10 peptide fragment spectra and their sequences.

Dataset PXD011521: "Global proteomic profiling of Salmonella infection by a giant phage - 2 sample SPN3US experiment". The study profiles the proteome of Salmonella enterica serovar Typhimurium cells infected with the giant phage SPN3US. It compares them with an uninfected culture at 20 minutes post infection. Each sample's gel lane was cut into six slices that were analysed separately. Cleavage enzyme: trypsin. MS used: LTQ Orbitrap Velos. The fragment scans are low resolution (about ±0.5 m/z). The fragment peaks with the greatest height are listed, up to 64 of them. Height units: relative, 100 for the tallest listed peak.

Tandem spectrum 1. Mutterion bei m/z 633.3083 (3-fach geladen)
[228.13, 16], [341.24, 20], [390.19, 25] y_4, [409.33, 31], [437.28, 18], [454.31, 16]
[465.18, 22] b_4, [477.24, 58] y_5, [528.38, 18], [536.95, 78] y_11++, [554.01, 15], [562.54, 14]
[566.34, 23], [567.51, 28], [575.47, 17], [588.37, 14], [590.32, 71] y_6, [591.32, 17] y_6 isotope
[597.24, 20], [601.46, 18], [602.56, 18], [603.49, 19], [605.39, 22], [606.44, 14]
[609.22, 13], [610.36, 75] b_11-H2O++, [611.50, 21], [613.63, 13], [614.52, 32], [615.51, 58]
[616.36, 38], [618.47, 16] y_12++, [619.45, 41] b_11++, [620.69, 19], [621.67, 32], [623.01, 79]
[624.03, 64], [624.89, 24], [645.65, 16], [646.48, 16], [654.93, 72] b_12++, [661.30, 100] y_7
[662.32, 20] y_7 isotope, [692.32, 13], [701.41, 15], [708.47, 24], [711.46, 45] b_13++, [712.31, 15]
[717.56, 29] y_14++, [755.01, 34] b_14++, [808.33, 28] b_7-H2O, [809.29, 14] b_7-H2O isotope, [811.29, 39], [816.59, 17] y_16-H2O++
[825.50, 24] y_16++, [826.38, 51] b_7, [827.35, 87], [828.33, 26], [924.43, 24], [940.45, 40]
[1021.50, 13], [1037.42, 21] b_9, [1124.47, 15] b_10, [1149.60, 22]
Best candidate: TFDTPTYPNSLALSADGK
Confidence: 99%
Alternatives: n/a
Precursor mass error: -3.9 ppm | Precursor neutral mass: 1896.903 Da | Order taken from the database: T1-F2, D3-T4, P5-T6, P8-N9, A15-K18

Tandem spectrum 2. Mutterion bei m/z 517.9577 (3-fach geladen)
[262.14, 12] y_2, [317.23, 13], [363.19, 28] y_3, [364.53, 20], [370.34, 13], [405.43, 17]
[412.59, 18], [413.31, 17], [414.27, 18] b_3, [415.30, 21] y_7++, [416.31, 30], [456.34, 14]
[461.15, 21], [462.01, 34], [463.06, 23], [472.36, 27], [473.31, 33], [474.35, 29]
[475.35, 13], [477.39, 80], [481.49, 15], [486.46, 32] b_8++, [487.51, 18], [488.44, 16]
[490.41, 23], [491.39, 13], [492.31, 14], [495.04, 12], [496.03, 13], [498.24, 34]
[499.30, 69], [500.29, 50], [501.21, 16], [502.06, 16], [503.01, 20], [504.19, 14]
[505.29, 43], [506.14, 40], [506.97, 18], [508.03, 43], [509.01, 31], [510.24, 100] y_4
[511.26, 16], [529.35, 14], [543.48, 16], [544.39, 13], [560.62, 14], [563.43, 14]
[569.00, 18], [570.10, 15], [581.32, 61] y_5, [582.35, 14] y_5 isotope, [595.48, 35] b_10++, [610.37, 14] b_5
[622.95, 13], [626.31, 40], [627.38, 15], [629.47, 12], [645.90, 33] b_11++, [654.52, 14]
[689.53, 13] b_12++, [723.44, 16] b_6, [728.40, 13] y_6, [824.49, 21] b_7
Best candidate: KVWPVLTFAFTSR
Confidence: 99%
Alternatives: n/a
Precursor mass error: -6.2 ppm | Precursor neutral mass: 1550.851 Da | Order taken from the database: K1-W3, P4-V5

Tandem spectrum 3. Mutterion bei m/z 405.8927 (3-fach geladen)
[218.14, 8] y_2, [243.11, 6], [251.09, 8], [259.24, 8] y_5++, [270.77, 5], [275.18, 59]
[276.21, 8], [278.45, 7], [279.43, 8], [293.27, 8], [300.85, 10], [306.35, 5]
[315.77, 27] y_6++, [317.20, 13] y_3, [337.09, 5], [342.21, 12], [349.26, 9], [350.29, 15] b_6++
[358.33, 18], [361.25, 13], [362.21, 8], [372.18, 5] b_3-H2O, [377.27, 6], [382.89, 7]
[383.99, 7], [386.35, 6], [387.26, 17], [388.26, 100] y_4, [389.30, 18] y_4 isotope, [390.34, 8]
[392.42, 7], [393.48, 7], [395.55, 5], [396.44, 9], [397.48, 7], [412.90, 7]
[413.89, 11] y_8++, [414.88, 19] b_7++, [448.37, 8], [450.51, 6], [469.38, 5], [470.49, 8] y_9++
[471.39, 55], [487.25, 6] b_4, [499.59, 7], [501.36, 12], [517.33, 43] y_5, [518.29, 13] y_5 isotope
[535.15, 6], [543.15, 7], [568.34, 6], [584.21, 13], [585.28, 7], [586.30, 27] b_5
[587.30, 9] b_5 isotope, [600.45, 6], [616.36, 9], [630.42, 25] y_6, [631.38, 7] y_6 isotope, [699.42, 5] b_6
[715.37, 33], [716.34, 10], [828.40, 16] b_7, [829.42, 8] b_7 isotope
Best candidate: EM[Oxidation]LPVLEAVAK
Confidence: 99%
Alternatives: n/a
Precursor mass error: -1.5 ppm | Precursor neutral mass: 1214.656 Da | Order taken from the database: E1-M2, A10-K11

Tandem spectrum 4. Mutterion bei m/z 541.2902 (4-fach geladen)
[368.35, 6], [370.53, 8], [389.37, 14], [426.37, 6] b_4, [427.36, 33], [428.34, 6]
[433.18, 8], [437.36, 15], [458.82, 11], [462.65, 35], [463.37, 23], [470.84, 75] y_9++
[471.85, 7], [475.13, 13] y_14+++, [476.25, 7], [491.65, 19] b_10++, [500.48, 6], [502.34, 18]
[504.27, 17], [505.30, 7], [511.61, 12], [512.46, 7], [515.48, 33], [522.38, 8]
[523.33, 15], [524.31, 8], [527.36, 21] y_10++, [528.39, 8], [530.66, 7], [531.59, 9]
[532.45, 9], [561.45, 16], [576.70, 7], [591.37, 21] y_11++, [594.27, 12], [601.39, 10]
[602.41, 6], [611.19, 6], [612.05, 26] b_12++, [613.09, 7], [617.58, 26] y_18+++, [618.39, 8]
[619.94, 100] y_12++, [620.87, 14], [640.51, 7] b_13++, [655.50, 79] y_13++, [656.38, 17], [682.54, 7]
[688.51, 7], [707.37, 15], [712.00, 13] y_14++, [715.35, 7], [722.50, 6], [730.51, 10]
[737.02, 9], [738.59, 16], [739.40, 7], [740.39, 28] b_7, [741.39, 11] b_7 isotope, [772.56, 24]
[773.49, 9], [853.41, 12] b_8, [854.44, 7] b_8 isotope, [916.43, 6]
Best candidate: IQALAGWIAGQIGADVNHATR
Confidence: 90%
Alternatives: n/a
Precursor mass error: -3.5 ppm | Precursor neutral mass: 2161.132 Da | Order taken from the database: I1-A3, A5-W7, A14-R21

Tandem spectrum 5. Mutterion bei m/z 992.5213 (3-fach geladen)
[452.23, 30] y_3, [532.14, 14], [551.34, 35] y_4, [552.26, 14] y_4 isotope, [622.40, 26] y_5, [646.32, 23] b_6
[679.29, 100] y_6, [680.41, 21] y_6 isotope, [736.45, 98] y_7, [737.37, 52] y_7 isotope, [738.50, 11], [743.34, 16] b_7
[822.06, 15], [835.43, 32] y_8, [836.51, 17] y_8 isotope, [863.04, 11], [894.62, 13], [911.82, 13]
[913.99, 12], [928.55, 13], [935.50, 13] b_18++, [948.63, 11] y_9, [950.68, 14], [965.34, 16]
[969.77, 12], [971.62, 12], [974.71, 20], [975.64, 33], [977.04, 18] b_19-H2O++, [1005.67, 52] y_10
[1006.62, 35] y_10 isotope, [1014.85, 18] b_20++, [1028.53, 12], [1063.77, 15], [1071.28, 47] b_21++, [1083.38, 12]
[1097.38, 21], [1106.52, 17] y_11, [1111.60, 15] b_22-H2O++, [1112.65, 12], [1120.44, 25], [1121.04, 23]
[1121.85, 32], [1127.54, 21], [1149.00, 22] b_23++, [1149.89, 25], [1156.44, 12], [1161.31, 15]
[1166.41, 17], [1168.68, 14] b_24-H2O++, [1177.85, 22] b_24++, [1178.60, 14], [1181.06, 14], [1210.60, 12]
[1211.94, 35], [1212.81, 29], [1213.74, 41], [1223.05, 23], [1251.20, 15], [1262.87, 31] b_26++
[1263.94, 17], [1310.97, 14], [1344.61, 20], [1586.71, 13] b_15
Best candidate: AM[Oxidation]VTINPEINM[Oxidation]GVLAGIITGLVGGAVYNR
Confidence: 99%
Alternatives: n/a
Precursor mass error: -6.7 ppm | Precursor neutral mass: 2974.542 Da | Order taken from the database: A1-N6, E8-A15, G16-I18, Y27-R29

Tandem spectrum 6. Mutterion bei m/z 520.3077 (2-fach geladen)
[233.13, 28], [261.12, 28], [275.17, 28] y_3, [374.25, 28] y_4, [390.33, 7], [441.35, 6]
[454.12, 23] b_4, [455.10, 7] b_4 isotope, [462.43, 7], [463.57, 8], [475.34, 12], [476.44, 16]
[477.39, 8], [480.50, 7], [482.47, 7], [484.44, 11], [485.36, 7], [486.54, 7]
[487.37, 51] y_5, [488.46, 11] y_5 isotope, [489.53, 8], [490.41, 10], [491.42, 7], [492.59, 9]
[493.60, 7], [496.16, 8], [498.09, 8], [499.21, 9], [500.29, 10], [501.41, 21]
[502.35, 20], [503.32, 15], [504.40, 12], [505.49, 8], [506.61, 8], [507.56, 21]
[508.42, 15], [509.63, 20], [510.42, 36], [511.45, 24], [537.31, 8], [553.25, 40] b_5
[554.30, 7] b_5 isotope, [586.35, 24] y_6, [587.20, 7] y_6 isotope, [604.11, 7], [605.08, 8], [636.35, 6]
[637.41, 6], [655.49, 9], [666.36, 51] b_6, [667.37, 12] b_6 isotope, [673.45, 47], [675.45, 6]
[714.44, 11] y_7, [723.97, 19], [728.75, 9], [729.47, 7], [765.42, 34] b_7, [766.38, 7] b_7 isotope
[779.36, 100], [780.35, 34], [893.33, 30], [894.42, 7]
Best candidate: [Gln->pyro-Glu]-QTIQVIVGAK
Confidence: 99%
Alternatives: n/a
Precursor mass error: -6.2 ppm | Precursor neutral mass: 1038.601 Da | Order taken from the database: Q1-I3, G8-K10

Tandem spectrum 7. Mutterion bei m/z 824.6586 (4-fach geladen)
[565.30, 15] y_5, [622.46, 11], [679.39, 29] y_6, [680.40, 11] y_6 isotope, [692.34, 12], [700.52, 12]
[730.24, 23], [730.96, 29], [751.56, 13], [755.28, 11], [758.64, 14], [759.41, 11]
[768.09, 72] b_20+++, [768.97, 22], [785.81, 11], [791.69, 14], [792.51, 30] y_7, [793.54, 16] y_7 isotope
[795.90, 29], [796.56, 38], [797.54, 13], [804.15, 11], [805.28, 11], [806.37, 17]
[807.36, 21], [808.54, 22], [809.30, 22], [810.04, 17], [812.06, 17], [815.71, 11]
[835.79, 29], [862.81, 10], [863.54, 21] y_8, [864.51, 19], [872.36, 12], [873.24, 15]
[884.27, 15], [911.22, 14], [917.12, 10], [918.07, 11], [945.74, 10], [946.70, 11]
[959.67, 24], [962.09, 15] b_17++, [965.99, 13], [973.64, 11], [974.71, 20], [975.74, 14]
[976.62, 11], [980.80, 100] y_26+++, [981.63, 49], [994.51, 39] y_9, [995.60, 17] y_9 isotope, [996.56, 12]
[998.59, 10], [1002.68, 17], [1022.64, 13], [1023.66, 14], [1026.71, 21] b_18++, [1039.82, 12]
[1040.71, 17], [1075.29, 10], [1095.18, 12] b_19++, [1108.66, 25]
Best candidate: DIKPFM[Oxidation]VADALADFSREEHLMALNYVAGR
Confidence: 99%
Alternatives: n/a
Precursor mass error: -3.4 ppm | Precursor neutral mass: 3294.605 Da | Order taken from the database: D1-K3, P4-E17, Y25-R29

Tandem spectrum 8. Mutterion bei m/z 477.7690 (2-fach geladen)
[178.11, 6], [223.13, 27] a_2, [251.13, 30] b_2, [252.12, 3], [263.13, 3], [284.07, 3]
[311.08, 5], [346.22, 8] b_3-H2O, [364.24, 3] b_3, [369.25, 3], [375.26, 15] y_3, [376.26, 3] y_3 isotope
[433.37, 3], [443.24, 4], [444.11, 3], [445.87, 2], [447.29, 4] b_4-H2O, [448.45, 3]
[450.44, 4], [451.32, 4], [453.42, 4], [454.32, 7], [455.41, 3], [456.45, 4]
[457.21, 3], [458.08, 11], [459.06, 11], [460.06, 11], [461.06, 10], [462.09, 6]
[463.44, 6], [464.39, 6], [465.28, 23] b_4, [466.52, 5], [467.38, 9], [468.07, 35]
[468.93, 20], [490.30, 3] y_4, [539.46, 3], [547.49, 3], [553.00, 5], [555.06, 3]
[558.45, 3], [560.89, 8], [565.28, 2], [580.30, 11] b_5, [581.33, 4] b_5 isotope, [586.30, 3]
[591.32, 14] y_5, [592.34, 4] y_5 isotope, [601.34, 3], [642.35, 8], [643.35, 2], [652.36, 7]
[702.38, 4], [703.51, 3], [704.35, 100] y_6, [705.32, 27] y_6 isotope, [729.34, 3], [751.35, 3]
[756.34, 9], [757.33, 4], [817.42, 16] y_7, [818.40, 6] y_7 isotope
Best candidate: HILTDVTR
Confidence: 99%
Alternatives: n/a
Precursor mass error: -6.3 ppm | Precursor neutral mass: 953.523 Da | Order taken from the database: V6-R8

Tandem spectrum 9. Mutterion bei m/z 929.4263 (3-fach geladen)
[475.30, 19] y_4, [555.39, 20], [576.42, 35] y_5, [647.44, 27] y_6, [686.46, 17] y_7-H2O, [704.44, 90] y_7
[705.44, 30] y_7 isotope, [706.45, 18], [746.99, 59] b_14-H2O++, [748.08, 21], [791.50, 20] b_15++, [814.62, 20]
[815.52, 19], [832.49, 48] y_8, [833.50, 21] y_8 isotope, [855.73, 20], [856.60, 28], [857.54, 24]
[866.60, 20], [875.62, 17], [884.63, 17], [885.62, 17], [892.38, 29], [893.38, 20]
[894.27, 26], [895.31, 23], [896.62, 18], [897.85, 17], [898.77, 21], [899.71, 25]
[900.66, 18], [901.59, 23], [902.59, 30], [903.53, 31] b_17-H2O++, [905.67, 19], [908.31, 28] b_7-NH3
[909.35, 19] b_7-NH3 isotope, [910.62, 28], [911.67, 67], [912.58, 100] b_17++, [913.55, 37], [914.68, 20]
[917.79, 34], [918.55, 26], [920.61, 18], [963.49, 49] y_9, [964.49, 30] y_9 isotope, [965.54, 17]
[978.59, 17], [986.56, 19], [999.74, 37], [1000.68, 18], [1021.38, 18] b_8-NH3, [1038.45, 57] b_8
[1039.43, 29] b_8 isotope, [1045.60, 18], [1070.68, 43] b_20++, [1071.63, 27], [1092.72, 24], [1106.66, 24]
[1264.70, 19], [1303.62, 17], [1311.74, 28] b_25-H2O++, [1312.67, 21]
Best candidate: WM[Oxidation]M[Oxidation]DQSNIGSGATVAELMQGATNTLK
Confidence: 90%
Alternatives: n/a
Precursor mass error: -5.4 ppm | Precursor neutral mass: 2785.257 Da | Order taken from the database: W1-I8, G9-A15, E16-L17, N23-K26

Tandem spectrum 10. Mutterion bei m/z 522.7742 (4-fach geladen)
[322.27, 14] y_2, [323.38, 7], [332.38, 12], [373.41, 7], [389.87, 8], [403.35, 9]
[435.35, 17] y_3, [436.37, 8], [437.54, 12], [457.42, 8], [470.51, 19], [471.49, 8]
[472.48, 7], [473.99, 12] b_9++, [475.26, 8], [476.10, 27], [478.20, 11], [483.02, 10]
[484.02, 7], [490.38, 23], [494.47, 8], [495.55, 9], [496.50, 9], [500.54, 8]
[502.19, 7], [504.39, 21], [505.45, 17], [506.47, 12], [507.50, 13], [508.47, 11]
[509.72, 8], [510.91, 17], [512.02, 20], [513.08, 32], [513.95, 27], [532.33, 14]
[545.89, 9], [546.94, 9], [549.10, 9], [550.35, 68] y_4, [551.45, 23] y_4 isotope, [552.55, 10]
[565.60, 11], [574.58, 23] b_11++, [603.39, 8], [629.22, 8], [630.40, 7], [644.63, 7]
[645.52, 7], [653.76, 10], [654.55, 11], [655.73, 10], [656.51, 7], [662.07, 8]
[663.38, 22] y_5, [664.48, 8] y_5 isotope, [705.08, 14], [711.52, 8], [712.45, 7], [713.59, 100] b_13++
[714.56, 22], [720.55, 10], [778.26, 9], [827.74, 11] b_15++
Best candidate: IAAVLQHVNSNYDIDLFR
Confidence: 90%
Alternatives: n/a
Precursor mass error: -5.9 ppm | Precursor neutral mass: 2087.068 Da | Order taken from the database: I1-N9, S10-N11, Y12-D13, F17-R18